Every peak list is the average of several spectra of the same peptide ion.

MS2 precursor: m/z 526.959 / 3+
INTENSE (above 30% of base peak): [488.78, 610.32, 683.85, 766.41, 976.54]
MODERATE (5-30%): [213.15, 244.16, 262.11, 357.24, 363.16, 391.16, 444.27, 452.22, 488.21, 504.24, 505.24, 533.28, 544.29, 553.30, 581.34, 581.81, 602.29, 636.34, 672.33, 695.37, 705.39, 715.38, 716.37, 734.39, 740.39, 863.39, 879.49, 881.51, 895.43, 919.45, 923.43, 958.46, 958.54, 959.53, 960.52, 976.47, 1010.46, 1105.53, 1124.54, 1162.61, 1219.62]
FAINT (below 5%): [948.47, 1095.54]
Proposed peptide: VLFGGEPLANHSIPK
ID confidence: 99%
Runners-up: n/a
Chemical formula: C73H115N19O20
Calculated mass: 1577.8566 Da
Share of listed intensity explained: 70%
Residues whose order the peaks leave open: P14-K15
Peak identities:
- 213.15: b2
- 244.16: y2
- 262.11: int(FGG)
- 357.24: y3
- 391.16: int(FGGE)
- 444.27: y4
- 452.22: int(NHSI)
- 488.78: y9++
- 533.28: int(PLANH)
- 544.29: y10-H2O++
- 553.30: y10++
- 581.34: y5
- 581.81: y11++
- 610.32: y12++
- 683.85: y13++
- 695.37: y6
- 740.39: y14++
- 766.41: y7
- 879.49: y8
- 958.54: y9-H2O
- 976.54: y9
- 1162.61: y11
- 1219.62: y12

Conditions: The sample comes from Zea mays. Fragmentation | CID.